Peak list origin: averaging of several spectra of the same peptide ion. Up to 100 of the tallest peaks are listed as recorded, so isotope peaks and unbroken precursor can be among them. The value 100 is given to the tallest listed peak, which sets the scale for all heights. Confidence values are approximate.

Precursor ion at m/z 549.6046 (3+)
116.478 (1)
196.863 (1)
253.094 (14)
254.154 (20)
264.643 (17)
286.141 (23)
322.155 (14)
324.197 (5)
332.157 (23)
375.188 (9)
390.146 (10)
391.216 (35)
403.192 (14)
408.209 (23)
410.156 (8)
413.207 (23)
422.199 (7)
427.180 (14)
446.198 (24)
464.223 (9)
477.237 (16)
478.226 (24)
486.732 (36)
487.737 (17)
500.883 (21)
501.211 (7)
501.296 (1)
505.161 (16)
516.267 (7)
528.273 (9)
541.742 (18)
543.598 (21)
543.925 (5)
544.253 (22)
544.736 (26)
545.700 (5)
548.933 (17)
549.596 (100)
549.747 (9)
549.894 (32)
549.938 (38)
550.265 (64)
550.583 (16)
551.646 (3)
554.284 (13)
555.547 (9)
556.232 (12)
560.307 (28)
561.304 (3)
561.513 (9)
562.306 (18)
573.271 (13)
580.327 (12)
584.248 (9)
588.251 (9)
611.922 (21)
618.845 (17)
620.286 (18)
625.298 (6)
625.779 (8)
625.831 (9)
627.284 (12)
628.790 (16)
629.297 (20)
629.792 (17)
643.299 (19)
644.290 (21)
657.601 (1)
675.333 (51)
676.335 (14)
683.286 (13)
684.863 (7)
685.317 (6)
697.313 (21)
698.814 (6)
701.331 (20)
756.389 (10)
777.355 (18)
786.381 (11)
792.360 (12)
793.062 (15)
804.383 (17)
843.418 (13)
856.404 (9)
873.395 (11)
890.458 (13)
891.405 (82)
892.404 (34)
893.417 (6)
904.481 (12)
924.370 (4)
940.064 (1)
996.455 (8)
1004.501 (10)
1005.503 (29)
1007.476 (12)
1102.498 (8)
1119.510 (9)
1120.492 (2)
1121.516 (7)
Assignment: RPHHDLSEDGLQSR (99%)
Chemical formula: C67H107N25O24
Calculated monoisotopic mass: 1645.7921 Da
Explained intensity: 57%
Cleavages seen: 9 of 13
Matched peaks: int. HD 253.09; b2 254.15; b4(2+) 264.64; int. DGL 286.14; b5(2+) 322.16; int. HHD 390.15; b3 391.22; b7-H2O(2+) 413.21; b7(2+) 422.20; y8(2+) 446.20; b8-NH3(2+) 478.23; b8(2+) 486.73; b4 528.27; precursor-H2O(3+) 543.60; precursor-NH3(3+) 543.93; b9(2+) 544.25; precursor(3+) 549.60; precursor(3+) isotope 549.94; precursor(3+) 2nd isotope 550.27; y5 560.31; y5 isotope 561.30; b11-H2O(2+) 620.29; b5-H2O 625.30; y11(2+) 628.79; b11(2+) 629.30; b11(2+) isotope 629.79; b5 643.30; y6 675.33; y6 isotope 676.34; y12(2+) 697.31; b6 756.39; y7-H2O 786.38; y7 804.38; b7 843.42; y8-H2O 873.40; y8 891.41; y8 isotope 892.40; y8 2nd isotope 893.42; y9 1004.50; y10-NH3 1102.50; y10 1119.51

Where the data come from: The biological source of the sample is Zea mays. Fragmentation mode: CID.